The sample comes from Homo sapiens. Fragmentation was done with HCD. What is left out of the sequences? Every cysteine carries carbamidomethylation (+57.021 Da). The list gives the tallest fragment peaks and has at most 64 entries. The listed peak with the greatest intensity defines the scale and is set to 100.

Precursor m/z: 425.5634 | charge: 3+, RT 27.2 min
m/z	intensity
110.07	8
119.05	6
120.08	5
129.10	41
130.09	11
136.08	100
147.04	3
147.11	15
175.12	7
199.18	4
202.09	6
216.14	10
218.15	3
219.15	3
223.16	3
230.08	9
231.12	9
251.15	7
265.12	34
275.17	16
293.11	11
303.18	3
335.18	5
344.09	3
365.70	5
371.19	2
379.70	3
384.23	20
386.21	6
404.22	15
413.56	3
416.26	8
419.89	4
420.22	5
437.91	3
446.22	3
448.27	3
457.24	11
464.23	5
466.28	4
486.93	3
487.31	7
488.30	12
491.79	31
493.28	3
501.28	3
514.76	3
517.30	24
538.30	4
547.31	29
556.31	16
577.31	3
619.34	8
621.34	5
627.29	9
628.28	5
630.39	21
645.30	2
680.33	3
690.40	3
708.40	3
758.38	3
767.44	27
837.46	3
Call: YESKHLLEGAK
Probability correct: 99%
Molecular formula: C57H91N15O18; Calculated monoisotopic mass: 1273.6667 Da; Precursor mass error: +1.3 ppm; Intensity explained: 74%; Backbone bonds with an ion: 10 of 10; Protein: Apolipoprotein L2 (APOL2, Q9BQE5); Residues: 293-303; Taxon: Homo sapiens; Neutral mass: 1273.668 Da; Residues the ladder does not order: none
Peaks accounted for: Imm-Y = 136.08 | y1-H2O = 129.10 | a2 = 265.12 | y9 2+ = 491.79 | y10-H2O 2+ = 547.31 | y7 = 767.44 | y5 = 517.30 | y6 = 630.39 | y7 2+ = 384.23 | y3 = 275.17 | y10 2+ = 556.31 | y4 = 404.22 | y1 = 147.11 | y1-NH3 = 130.09 | b2 = 293.11 | internal SK = 216.14 | b5-H2O = 627.29 | Imm-H = 110.07 | internal HL = 251.15 | y4-H2O = 386.21 | precursor-NH3 3+ 13C = 420.22 | internal SKHL = 466.28 | precursor-NH3 3+ = 419.89 | b6 = 758.38 | y2 = 218.15 | y8 2+ = 448.27 | b6 2+ = 379.70 | internal HL-CO = 223.16 | b5 = 645.30 | internal LEGA = 371.19